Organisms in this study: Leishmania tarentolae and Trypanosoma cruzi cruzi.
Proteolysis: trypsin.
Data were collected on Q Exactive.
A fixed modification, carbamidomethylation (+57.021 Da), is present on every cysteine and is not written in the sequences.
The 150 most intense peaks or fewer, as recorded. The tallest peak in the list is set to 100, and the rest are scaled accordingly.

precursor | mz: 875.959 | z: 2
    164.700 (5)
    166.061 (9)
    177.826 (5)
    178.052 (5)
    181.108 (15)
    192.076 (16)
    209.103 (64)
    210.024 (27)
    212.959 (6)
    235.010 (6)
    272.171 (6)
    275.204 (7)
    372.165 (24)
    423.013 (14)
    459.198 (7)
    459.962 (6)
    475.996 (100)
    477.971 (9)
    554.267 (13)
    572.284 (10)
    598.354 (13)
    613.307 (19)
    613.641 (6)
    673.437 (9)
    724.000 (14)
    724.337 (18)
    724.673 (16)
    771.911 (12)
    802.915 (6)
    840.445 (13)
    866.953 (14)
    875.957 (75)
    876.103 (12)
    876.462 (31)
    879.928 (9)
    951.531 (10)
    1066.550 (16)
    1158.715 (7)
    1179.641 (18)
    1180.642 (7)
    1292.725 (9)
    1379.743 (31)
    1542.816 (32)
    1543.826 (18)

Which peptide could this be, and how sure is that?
{"AHYSLIDYDRIEKK": 0.99}

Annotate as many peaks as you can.
p^2	875.96
b2	209.10
y12	1542.82
y11	1379.74
p^2 isotope	876.46
b3	372.17
y12 isotope	1543.83
y9	1179.64
y8	1066.55
a2	181.11
p-18^2	866.95
y13^2	840.45
b5-18	554.27
y12^2	771.91
b5	572.28
y7	951.53
y5	673.44
y10	1292.73
y9 isotope	1180.64
b4	459.20
y2	275.20
b13^2	802.92